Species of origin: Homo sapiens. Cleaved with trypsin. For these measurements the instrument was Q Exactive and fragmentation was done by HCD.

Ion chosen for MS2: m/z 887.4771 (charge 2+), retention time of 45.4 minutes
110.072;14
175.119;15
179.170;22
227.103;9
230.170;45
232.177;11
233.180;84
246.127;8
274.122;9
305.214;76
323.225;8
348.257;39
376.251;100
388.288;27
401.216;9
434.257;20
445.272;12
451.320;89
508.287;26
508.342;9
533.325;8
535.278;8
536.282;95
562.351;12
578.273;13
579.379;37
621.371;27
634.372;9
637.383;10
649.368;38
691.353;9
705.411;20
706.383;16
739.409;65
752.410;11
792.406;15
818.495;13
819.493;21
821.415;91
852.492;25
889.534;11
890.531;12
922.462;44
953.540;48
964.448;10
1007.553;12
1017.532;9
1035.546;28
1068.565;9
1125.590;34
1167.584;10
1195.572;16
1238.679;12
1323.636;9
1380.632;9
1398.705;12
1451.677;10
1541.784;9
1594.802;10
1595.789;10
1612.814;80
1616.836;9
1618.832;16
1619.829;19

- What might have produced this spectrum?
  (+304.21)-AC(+57.02)IGDTLC(+57.02)QK(+304.21)
Conf.: secure

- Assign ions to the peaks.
  internal C(+57.02)I-CO 246.13, internal C(+57.02)I 274.12, tag ion 305.21, a1 348.26, b1 376.25, y1 451.32, a2 508.29, b2 536.28, y2-NH3 562.35, y2 579.38, a3 621.37, b3 649.37, b4 706.38, y3 739.41, b5 821.42, y4 852.49, b6 922.46, y5 953.54, a7 1007.55, b7-H2O 1017.53, b7 1035.55, y6 1068.57, y7 1125.59, a8 1167.58, b8 1195.57, y8 1238.68, b9 1323.64, y9 1398.71

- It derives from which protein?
  Ubiquitin-like modifier-activating enzyme 6 (UBA6, A0AVT1), residues 448 to 457.

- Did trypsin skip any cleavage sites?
  No.

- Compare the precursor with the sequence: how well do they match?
  The m/z should be 887.4778 in theory, so the error is -0.8 ppm.